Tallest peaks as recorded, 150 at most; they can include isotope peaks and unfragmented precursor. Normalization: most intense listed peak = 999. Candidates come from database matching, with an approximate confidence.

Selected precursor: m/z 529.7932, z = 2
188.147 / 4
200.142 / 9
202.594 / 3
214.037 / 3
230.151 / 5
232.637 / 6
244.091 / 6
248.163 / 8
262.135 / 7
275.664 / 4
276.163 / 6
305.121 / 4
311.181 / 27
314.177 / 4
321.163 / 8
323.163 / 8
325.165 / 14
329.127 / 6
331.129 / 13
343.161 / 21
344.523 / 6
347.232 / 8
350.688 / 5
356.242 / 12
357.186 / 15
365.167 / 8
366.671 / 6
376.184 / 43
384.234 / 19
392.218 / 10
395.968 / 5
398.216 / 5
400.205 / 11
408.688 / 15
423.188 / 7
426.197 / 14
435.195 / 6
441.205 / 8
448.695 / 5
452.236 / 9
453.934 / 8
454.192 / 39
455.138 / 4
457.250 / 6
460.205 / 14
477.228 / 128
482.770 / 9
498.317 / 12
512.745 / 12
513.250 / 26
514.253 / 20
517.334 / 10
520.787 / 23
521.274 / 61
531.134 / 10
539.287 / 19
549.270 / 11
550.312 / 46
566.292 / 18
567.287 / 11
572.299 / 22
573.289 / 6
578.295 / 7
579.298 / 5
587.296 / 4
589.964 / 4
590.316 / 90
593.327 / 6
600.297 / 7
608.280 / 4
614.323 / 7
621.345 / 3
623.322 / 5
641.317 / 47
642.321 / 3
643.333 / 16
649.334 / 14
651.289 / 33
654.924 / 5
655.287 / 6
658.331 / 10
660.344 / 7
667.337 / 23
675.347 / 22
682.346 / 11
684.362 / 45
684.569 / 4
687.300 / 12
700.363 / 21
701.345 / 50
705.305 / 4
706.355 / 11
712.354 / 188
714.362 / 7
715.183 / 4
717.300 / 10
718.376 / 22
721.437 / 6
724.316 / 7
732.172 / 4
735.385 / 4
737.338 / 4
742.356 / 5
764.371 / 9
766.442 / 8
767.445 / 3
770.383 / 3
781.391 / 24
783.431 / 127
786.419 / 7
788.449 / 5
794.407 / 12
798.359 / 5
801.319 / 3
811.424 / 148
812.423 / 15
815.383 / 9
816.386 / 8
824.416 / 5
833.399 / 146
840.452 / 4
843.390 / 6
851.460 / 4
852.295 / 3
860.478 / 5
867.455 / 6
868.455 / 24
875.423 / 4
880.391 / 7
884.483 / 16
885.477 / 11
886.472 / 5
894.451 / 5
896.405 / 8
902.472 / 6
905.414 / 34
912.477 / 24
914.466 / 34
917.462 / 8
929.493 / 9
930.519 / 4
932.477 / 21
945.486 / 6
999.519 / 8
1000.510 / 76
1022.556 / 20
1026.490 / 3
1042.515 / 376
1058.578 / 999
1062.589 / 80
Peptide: RNIPC[Carbamidomethyl]AVTK (98%)
PTMs: carbamidomethylation on C5
Calculated monoisotopic mass: 1057.5702 Da
Mass error: +1.5 ppm
Share of listed intensity explained: 45%
Bonds covered: 7 of 8
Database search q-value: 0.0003
Source protein: Complement component C6 (C6, P13671)
Position in protein: 495-503
Organism: Homo sapiens
Measured neutral mass: 1057.572 Da
Cleavage: one end was not made by the enzyme
Interpreted peaks:
y2-H2O: 230.151
b4-NH3^2+: 232.637
y2: 248.163
b5^2+: 321.163
y3: 347.232
a3: 356.242
b3: 384.234
precursor-H2O^2+: 520.787
precursor-NH3^2+: 521.274
y5: 578.295
y5 iso1: 579.298
b5: 641.317
b5 iso1: 642.321
y6: 675.347
a6: 684.362
b6: 712.354
a7: 783.431
b7: 811.424
b7 iso1: 812.423
b8-H2O: 894.451
y8: 902.472
b8: 912.477
precursor: 1058.578

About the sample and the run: The sample was sourced from Homo sapiens. Proteins were digested with trypsin. Spectrometer: maXis.